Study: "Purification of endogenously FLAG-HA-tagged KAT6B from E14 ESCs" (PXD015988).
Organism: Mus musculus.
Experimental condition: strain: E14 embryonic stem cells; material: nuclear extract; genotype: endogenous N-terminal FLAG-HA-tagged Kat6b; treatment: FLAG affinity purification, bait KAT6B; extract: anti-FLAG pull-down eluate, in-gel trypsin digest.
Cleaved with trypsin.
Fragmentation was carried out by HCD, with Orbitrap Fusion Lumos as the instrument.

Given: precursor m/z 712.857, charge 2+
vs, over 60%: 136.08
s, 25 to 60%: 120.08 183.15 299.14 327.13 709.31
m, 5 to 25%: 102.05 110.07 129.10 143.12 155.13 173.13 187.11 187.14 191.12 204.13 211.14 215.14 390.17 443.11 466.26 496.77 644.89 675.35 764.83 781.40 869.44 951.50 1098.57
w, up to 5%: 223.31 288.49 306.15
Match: YYFAVDTVYVGK (confidence 90%)
Molecular formula: C70H97N13O19 | Calculated monoisotopic mass: 1423.7024 Da | Cleavages seen: 5 of 11 | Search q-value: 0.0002 | Observed mass: 1423.699 Da
Assignments: 120.08 is imm. F | 129.10 is y1-H2O+ | 136.08 is imm. Y | 187.11 is y2-NH3+ | 204.13 is y2+ | 299.14 is a2+ | 327.13 is b2+ | 466.26 is y4+ | 781.40 is y7+ | 951.50 is y9+ | 1098.57 is y10+